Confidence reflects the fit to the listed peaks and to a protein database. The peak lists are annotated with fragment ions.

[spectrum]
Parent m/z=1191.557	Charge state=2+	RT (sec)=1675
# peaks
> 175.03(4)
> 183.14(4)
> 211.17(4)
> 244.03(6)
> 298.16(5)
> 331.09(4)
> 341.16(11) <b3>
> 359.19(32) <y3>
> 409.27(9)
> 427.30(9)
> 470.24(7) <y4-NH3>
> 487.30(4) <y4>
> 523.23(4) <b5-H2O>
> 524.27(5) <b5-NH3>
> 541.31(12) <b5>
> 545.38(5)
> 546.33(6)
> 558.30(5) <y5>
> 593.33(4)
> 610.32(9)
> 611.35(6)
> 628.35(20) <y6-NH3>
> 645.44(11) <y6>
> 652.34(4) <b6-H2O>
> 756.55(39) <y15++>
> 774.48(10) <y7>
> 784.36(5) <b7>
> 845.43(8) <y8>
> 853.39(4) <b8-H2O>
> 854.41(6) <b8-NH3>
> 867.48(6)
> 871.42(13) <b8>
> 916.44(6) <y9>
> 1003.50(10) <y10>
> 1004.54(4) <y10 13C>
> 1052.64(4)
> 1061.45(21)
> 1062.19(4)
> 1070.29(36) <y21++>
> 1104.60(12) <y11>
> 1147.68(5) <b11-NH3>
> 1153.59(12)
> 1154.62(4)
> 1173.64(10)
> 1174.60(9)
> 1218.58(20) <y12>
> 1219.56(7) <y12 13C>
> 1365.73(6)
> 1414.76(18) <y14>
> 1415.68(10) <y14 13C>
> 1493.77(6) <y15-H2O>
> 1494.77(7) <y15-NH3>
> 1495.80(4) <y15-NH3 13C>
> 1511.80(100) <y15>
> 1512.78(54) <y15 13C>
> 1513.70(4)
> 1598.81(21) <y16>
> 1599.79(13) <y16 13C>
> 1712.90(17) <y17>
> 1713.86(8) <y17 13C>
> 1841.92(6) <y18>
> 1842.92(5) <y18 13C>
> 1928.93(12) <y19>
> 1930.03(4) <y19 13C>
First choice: NEPLSENSPPVNTSAAESAQPDK
Reliability: 99%
PTMs: none
Molecular formula: C98H156N28O41
Share of listed intensity explained: 79%
Backbone bonds with an ion: 18 of 22
Stretches of unproven order: N1-E2, P10-V11, P21-K23

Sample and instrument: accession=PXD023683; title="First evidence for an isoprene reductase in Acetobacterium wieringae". Sample details: organism: enrichment culture (Acetobacterium wieringae and Comamonas sp.); material: cells; medium: H2/bicarbonate minimal medium; treatment: no isoprene; time: 10 days. Proteins were proteolysed with trypsin. Which instrument and fragmentation? Orbitrap Fusion Lumos and HCD. Fragment m/z values are accurate only to about 0.5.